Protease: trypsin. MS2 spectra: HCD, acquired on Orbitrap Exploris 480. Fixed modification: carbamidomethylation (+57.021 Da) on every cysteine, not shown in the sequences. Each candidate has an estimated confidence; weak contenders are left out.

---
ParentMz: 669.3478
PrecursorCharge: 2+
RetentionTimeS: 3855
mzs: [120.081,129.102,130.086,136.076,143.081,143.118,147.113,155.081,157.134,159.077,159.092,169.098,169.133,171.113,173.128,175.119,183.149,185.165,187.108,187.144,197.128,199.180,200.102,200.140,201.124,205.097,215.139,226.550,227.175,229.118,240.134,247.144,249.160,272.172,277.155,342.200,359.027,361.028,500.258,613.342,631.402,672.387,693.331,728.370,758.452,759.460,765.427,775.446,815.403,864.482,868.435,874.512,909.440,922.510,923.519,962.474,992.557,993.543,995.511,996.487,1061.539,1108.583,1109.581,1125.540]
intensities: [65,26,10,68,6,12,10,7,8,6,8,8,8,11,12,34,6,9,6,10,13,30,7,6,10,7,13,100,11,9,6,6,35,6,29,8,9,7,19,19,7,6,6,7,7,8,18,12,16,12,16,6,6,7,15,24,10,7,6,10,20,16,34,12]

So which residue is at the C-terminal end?
Arginine, i.e. R.

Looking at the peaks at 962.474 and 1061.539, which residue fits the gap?
A gap of 99.065 fits valine (V), residue mass 99.068.

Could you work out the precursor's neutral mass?
1336.681 Da, where the mass equals 2 times (m/z − 1.00728).

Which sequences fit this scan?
{"YLVFSDIPNNR": "very high"}

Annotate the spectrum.
136.076 -> immonium Y, 120.081 -> immonium F, 249.160 -> a2, 175.119 -> y1, 277.155 -> b2, 962.474 -> y8, 1061.539 -> y9, 500.258 -> y4, 613.342 -> y5, 815.403 -> y7, 728.370 -> y6

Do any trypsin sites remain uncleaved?
There are none.